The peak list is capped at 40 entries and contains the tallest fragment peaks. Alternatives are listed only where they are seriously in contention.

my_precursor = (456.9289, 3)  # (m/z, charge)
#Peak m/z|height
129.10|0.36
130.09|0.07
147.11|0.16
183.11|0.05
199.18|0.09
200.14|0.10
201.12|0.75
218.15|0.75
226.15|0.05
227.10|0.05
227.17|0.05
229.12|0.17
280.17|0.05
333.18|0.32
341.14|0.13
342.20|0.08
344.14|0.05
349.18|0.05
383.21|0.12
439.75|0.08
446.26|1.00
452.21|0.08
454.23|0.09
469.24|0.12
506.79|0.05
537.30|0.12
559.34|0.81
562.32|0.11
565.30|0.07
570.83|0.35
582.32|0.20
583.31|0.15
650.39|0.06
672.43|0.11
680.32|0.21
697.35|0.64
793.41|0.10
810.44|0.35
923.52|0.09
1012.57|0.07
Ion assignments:
ion	m/z
y1 +K	147.11
y2 +A	218.15
y3 +D	333.18
y4 +L	446.26
y5 +L	559.34
y5++	280.17
y6 +L	672.43
y9 +PEN	1012.57
y9++	506.79
y10++ +K	570.83
b2 +DI	229.12
b5 +KPE	583.31
b6 +N	697.35
b6++	349.18
b7 +L	810.44
b8 +L	923.52
y1-H2O	129.10
y1-NH3	130.09
y2-H2O	200.14
y10-NH3++	562.32
b5-H2O	565.30
b6-NH3	680.32
b7-NH3	793.41
a2	201.12
int(LL-CO)	199.18
int(KP)	226.15
int(PE)	227.10
int(LL)	227.17
int(PEN)	341.14
int(LLD)	342.20
int(PENL)	454.23
int(KPEN)	469.24
Possible peptides:
1. DIKPENLLLDAK: high
Elemental formula: C61H105N15O20
Theoretical neutral mass: 1367.7660 Da
Explained intensity: 91%
Bond coverage: 9 of 11
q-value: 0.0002
Order not fixed by the main ion series: D1-I2, P4-E5

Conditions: Species in the dataset: Yarrowia lipolytica and Rhodotorula toruloides. Sample conditions: strain: IFO0880; material: cells; method: label-free data-dependent acquisition, Orbitrap Fusion Lumos. Peptides were generated by digestion with trypsin. Peptides were fragmented with HCD.